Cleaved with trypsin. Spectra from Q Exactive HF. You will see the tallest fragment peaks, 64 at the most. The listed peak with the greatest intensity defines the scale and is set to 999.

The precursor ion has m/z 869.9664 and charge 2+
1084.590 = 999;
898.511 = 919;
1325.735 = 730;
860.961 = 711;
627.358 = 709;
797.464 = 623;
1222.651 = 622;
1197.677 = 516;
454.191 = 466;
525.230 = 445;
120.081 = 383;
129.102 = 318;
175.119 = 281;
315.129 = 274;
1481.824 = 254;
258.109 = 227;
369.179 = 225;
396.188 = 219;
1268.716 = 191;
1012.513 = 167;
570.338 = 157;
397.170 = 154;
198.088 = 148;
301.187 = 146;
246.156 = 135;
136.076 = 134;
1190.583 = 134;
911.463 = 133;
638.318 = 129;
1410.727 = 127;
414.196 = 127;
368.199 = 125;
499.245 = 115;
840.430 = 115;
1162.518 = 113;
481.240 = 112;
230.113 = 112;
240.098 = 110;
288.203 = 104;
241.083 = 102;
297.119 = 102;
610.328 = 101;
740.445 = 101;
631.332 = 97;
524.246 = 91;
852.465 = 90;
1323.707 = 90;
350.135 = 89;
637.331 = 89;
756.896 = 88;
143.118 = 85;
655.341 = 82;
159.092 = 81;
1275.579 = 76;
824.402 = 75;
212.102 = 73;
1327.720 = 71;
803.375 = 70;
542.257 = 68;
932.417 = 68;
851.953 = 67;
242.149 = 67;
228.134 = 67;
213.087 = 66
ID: QEGVGALWTGIGPNIAR, probability 50%; alternatively QEGVGALWTGLGPNIAR, probability 50%
Assigned peaks, taking the likeliest candidate: 175.119 -> y1 +R; 246.156 -> y2 +A; 570.338 -> y5 +PNI; 627.358 -> y6 +G; 740.445 -> y7 +I; 797.464 -> y8 +G; 898.511 -> y9 +T; 1084.590 -> y10 +W; 1197.677 -> y11 +L; 1268.716 -> y12 +A; 1325.735 -> y13 +G; 1481.824 -> y15 +GV; 258.109 -> b2 +QE; 315.129 -> b3 +G; 414.196 -> b4 +V; 542.257 -> b6 +GA; 655.341 -> b7 +L; 610.328 -> y6-NH3; 240.098 -> b2-H2O; 241.083 -> b2-NH3; 297.119 -> b3-H2O; 396.188 -> b4-H2O; 397.170 -> b4-NH3; 454.191 -> b5-NH3; 524.246 -> b6-H2O; 525.230 -> b6-NH3; 637.331 -> b7-H2O; 638.318 -> b7-NH3; 824.402 -> b8-NH3; 230.113 -> a2; 860.961 -> p-H2O++; 212.102 -> internal PN; 228.134 -> internal NI; 242.149 -> internal GAL; 159.092 -> imm(W)